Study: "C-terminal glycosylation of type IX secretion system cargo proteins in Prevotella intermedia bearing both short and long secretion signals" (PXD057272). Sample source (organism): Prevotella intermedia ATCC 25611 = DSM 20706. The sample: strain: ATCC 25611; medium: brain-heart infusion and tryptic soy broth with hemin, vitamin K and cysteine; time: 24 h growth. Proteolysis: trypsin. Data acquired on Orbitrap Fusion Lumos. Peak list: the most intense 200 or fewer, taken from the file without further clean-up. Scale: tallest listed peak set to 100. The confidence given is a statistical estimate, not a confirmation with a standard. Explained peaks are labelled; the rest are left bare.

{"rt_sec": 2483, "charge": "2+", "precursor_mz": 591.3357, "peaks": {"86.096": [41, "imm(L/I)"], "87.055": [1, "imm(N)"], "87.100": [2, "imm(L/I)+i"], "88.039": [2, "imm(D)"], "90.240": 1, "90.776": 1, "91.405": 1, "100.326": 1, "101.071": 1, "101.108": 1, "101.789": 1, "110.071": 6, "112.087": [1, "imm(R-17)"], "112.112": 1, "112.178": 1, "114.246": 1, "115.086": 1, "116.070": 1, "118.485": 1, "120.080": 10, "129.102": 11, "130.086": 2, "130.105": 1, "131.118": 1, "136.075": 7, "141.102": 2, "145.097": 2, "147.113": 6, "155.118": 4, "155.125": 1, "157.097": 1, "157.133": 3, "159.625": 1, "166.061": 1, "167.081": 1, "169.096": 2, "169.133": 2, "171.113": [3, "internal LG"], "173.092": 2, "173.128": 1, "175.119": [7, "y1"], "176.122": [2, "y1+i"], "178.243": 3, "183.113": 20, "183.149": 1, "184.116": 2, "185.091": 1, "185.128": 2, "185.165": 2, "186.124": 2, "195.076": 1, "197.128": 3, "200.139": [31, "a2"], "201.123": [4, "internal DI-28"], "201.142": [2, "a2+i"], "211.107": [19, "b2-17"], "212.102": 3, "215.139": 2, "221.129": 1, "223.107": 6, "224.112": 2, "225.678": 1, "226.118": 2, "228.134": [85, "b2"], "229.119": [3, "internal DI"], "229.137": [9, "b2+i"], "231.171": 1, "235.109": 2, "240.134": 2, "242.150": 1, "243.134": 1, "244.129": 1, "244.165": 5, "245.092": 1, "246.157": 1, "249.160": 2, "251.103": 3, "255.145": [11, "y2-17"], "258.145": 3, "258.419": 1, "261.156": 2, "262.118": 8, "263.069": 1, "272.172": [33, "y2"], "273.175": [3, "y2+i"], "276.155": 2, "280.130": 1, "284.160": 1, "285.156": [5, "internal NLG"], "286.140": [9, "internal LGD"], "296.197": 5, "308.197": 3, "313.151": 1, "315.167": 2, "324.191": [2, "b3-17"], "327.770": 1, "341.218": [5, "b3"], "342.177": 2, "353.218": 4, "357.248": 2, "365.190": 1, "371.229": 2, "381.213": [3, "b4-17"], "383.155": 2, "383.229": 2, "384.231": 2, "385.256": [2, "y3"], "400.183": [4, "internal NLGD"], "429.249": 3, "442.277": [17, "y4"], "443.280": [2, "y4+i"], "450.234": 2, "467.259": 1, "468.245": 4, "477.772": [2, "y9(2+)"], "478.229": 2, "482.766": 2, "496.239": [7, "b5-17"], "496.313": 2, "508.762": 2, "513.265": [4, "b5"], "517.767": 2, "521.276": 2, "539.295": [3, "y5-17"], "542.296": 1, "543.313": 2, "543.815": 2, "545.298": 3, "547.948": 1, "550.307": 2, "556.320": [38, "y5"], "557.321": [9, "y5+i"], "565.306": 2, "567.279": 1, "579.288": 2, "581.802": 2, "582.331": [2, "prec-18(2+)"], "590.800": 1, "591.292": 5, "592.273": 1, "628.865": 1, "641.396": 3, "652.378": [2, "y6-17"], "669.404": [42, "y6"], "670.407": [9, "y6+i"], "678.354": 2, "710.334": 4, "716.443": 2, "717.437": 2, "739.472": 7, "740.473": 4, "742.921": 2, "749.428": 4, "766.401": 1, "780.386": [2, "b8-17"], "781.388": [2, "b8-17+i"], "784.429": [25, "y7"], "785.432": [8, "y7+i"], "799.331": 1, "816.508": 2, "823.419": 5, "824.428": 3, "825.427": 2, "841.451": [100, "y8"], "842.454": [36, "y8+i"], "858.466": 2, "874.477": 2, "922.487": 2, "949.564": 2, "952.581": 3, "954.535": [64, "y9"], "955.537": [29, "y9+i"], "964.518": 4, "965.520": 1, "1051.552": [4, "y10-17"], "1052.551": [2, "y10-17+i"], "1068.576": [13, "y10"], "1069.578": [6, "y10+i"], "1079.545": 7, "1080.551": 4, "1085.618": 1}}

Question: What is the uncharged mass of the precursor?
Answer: Neutral mass = 2 × (m/z − 1.00728) = 1180.657 Da.

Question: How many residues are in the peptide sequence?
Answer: Peptide length = 11 residues.

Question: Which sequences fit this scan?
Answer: LNLGDINGIPR [0.99]
Likely co-fragmented peptide: NLNVPSVVLPK (2+), giving 147.11 [y1] | 244.17 [y2] | 342.18 [b3] | 357.25 [y3] | 739.47 [y7] | 952.58 [y9]